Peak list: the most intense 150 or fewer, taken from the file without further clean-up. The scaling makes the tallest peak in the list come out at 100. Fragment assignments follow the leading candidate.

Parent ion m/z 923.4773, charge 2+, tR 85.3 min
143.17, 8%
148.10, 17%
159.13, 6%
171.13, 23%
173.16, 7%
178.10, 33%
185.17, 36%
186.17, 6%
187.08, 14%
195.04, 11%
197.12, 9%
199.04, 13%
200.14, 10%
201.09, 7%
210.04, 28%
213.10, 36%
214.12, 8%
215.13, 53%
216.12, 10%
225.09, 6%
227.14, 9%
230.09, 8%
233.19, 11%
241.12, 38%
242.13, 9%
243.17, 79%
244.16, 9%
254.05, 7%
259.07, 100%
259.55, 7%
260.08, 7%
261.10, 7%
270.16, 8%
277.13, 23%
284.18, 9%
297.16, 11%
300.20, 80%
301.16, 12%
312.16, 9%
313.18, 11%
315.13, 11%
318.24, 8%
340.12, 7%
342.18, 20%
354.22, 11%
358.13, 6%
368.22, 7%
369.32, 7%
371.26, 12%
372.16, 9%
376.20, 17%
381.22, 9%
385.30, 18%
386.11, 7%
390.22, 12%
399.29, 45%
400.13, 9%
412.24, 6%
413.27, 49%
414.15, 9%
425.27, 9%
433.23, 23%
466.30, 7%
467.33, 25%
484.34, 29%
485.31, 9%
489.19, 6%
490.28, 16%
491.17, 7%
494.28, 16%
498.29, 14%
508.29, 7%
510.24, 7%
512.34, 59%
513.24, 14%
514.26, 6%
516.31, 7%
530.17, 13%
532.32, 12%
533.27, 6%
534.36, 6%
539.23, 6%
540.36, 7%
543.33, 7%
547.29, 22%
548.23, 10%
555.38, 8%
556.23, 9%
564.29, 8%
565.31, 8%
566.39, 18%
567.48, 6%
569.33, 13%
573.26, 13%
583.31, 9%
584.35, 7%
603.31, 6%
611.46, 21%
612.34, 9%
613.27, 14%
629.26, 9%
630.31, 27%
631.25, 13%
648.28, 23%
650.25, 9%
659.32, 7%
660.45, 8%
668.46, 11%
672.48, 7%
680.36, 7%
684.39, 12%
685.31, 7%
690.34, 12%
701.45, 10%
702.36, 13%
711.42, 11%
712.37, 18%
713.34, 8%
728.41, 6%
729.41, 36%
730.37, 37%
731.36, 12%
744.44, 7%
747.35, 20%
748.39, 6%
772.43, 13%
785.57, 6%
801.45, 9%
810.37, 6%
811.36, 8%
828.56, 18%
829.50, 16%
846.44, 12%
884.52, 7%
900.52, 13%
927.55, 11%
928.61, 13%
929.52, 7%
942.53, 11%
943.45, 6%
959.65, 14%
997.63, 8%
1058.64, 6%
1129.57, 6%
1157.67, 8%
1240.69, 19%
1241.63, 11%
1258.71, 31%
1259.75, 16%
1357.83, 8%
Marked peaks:
148.10 y1
277.13 y2
390.22 y3
489.19 y4
171.13 b2
300.20 b3
413.27 b4
512.34 b5
611.46 b6
668.46 b7
928.61 b9
1157.67 b11
1258.71 b12
1357.83 b13
259.07 y2-18
494.28 b5-18
1240.69 b12-18
143.17 a2
385.30 a4
484.34 a5
583.31 a6
1129.57 a11
414.15 b4 isotope
513.24 b5 isotope
612.34 b6 isotope
929.52 b9 isotope
1259.75 b12 isotope
Potential peptides:
1. LGELVVGPYDNTVVLEE (99%)
Cleavages seen: 13 of 16 | Observed mass: 1844.940 Da | Specificity: one end was not made by the enzyme | Order not shown by the fragments: L1-G2, P8-Y9, D10-N11

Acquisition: Protease: trypsin. The technique used to fragment the peptides was HCD. Fragment tolerance: 0.5 m/z.